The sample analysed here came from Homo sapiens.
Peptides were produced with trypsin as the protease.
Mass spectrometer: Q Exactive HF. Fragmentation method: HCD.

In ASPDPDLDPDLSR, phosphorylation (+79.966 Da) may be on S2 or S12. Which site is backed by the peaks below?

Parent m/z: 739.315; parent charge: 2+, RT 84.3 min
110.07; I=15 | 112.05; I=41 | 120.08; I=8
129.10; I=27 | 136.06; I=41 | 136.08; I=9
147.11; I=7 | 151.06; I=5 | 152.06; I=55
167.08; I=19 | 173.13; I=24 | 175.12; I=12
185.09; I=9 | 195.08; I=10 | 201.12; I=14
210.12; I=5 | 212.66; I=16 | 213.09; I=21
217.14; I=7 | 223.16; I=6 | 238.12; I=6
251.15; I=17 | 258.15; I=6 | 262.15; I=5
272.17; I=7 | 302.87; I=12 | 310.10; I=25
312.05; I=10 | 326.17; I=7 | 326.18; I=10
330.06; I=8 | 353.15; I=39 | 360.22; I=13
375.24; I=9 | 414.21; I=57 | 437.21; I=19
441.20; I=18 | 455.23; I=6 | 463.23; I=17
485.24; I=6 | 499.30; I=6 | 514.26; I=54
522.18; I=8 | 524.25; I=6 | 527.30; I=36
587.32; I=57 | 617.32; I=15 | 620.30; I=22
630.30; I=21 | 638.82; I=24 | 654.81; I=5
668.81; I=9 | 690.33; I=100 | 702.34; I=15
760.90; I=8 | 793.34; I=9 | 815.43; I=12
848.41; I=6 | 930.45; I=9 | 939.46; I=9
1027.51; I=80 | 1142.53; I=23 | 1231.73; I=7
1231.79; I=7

S2 is the site: AS[Phospho]PDPDLDPDLSR. Compatible with y9++ at 514.26, y5 at 587.32 and y9 at 1027.51: S2. Not compatible: S12.

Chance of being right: 0.99
Matched peaks: 175.12 [y1], 238.12 [b3-H3PO4], 262.15 [y2], 326.17 [internal-PDL], 353.15 [b4-H3PO4], 375.24 [y3], 441.20 [internal-DPDL], 514.26 [y9++], 587.32 [y5], 620.30 [y11++], 654.81 [y12-H3PO4++], 690.33 [prec-H3PO4++], 702.34 [y6], 793.34 [b8-H3PO4], 815.43 [y7], 930.45 [y8], 1027.51 [y9], 1142.53 [y10]